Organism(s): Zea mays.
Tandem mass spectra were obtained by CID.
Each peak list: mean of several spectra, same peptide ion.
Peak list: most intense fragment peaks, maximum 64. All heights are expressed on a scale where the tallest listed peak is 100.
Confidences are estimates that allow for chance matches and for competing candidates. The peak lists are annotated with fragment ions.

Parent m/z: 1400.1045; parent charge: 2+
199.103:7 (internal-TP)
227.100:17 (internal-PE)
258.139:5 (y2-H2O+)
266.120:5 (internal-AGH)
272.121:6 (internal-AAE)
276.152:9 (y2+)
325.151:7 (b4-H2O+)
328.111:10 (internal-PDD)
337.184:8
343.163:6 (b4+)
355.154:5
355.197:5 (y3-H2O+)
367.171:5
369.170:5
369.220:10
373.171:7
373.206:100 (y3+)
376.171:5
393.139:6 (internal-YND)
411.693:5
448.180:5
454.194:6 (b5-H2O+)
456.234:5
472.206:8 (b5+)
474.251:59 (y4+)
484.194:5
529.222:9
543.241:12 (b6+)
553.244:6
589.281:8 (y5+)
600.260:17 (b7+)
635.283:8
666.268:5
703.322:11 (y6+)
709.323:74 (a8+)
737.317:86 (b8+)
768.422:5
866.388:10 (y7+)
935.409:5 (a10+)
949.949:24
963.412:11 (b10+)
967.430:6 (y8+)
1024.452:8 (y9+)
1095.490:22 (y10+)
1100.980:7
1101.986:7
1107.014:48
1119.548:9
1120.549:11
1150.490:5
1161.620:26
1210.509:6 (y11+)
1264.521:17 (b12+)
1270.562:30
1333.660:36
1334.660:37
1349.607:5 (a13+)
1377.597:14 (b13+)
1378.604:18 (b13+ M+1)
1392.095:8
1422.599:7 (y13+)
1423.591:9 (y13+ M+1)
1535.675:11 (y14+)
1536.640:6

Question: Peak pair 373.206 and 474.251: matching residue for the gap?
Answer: gap=101.045; residue=threonine (T); residue mass=101.048

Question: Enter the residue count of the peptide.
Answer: 26 residues in total.

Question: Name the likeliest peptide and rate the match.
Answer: AAAEEAGHPEWDLPDDAGTYNDTPEK
Estimated confidence: 99%